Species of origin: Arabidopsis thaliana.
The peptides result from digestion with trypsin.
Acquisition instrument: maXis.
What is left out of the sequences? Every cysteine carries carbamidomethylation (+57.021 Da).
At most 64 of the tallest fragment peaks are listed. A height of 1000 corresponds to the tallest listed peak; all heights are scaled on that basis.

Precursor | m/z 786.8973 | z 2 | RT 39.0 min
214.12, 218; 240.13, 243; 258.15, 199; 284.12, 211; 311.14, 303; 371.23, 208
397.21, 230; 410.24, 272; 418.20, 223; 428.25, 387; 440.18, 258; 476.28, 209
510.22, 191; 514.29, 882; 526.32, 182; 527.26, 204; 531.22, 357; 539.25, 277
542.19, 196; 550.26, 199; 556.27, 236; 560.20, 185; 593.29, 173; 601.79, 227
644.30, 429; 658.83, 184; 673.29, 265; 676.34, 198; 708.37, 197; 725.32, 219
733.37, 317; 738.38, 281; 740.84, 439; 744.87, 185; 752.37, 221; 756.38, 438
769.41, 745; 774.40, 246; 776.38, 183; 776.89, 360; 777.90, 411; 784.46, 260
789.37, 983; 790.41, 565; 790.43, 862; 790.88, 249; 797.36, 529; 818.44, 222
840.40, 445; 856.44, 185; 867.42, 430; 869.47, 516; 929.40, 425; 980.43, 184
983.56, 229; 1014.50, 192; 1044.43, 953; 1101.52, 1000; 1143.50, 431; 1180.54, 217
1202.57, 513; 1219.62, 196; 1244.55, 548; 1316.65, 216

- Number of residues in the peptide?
  A total of 14 residues.

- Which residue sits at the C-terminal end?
  Lysine (K)

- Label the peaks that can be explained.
  476.28 y4, 738.38 y6, 867.42 y7, 1014.50 y8, 1101.52 y9, 1202.57 y10, 601.79 y10++, 258.15 b3, 371.23 b4, 240.13 b3-H2O, 777.90 precursor-H2O++

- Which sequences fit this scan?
  GTVLTSFEFDSNKK (near certain)